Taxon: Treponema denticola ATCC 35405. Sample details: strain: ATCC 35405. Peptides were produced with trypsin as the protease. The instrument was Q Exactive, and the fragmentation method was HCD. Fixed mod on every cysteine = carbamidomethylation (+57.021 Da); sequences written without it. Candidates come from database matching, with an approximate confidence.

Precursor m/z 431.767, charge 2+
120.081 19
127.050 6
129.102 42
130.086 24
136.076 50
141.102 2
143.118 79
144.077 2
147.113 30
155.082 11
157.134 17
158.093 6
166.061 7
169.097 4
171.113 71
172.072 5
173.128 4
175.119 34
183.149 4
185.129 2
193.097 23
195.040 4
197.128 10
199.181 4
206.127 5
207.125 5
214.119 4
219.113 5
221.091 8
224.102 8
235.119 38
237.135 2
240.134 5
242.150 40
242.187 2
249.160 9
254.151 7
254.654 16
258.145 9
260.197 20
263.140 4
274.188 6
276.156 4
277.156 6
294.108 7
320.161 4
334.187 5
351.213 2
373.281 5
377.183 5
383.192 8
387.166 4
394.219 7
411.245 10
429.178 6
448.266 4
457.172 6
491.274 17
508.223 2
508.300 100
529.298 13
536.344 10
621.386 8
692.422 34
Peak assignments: y1 175.12; y2 274.19; y3 411.25; y4 508.30; y4 2+ 254.65; y5 621.39; y6 692.42; b2 171.11; b3 242.15; y1-NH3 158.09; y3-NH3 394.22; y4-NH3 491.27; a2 143.12; internal IA-CO 157.13; internal IA 185.13; internal PH-CO 207.13; internal PH 235.12; internal HV 237.14; internal PHV 334.19
ID: GIAIPHVR
Reliability: almost certain, 99%
Modifications: none | Molecular formula: C39H67N13O9 | Calculated mass: 861.5185 Da | Protein match: DNA-binding protein/PTS system, IIA component (TDE_1079, Q73NS3) | Residues: 114-121